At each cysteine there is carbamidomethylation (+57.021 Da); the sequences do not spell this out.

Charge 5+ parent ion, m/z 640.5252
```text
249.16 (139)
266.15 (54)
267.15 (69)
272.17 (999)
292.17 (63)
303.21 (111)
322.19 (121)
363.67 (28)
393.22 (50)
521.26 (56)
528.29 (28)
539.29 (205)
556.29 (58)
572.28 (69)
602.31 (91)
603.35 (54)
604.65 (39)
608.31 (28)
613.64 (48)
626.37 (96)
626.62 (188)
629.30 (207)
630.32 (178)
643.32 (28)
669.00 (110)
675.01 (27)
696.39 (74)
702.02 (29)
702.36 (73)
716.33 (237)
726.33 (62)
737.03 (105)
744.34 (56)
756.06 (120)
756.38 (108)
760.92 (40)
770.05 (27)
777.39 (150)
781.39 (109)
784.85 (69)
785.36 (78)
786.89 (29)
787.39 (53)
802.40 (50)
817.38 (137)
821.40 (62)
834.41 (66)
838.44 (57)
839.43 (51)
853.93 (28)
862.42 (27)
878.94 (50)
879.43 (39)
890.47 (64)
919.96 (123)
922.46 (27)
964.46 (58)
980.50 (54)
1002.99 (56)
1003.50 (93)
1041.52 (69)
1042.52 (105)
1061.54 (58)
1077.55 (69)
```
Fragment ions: 272.17 [y2], 572.28 [y5], 629.30 [y6], 716.33 [y7], 817.38 [y8], 964.46 [y9], 737.03 [y21^3], 322.19 [b3], 393.22 [b4], 556.29 [b5], 643.32 [b6], 602.31 [b11^2], 838.44 [b16^2], 919.96 [b17^2], 613.64 [b17^3], 675.01 [b19^3], 1061.54 [b20^2], 1002.99 [b19-18^2], 1003.50 [b19-17^2], 528.29 [a5]
Suggested sequence: ALHAYSPLHNVKDGTAYPSVLFTSGANDPR (99%)
Molecular formula: C143H216N40O44 | Precursor error: +0.1 ppm | Share of listed intensity explained: 45% | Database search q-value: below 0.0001 | Protein: prolyl oligopeptidase (MXAN_3129, Q1D7P1) | Residues: 632-661 | Stretches of unproven order: A1-H3, P7-H9, N10-V11, K12-A16, P18-S19, A26-D28, P29-R30

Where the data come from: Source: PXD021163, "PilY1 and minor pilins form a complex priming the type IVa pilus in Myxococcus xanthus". The sample originates from Myxococcus xanthus DK 1622. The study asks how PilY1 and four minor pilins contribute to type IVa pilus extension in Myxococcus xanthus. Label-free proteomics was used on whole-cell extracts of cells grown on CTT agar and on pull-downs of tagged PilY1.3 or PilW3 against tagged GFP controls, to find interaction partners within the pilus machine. The sample: strain: DK1622 derivative. Proteolysis was carried out with trypsin. MS/MS acquired on Q Exactive.